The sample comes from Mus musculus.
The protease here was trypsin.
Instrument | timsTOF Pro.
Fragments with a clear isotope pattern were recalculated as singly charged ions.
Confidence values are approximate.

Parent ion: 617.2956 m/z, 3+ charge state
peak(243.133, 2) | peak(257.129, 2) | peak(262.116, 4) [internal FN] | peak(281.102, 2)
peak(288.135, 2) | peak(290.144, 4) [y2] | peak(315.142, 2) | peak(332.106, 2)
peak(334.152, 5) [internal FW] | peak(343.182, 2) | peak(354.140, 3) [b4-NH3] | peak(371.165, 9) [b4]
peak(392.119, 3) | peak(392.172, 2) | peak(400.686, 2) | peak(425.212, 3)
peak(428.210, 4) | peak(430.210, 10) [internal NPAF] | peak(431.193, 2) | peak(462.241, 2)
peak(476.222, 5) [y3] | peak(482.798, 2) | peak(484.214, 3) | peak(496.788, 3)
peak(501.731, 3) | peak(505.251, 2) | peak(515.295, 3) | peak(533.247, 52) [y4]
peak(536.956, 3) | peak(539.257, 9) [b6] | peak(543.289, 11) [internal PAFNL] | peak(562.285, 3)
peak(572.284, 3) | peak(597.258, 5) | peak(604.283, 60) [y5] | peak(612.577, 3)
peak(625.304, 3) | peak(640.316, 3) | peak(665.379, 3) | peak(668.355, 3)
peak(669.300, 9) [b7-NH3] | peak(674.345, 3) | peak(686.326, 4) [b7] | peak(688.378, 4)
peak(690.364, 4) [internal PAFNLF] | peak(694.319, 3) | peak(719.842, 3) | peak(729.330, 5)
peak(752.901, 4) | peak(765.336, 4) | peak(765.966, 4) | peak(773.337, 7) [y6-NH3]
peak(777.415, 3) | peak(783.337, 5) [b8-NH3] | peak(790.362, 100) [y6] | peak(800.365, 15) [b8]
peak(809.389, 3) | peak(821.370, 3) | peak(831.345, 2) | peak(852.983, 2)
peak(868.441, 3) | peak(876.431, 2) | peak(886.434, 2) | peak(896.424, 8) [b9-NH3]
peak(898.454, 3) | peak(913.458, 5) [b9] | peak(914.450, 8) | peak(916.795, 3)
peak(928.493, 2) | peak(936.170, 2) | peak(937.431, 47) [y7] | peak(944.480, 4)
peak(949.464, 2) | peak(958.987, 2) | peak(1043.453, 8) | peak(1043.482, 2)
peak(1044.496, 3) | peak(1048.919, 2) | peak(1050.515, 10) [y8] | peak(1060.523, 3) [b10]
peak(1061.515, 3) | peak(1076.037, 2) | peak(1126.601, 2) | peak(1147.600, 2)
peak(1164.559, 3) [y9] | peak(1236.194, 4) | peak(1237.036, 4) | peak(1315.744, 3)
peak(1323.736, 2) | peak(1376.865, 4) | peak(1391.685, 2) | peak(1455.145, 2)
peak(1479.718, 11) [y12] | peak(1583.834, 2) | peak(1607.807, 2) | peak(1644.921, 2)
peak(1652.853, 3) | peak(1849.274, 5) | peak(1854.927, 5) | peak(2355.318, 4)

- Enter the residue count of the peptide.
  Residues: 16.

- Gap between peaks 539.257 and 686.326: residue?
  Gap 147.069: phenylalanine (F), residue mass 147.068.

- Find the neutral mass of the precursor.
  1848.865 Da, found by subtracting 1.00728 from the m/z and multiplying the difference by 3.

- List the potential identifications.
  NAANPAFNLFWAGWDR, 99%

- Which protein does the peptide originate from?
  Protease 1 (P15636, Achromobacter lyticus), residues 326 to 341.

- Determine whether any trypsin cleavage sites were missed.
  None.

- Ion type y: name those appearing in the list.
  y2, y3, y4, y5, y6, y7, y8, y9 and y12.

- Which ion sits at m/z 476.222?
  At m/z 476.222: y3, corresponding to the last 3 residues (WDR), charge 1+.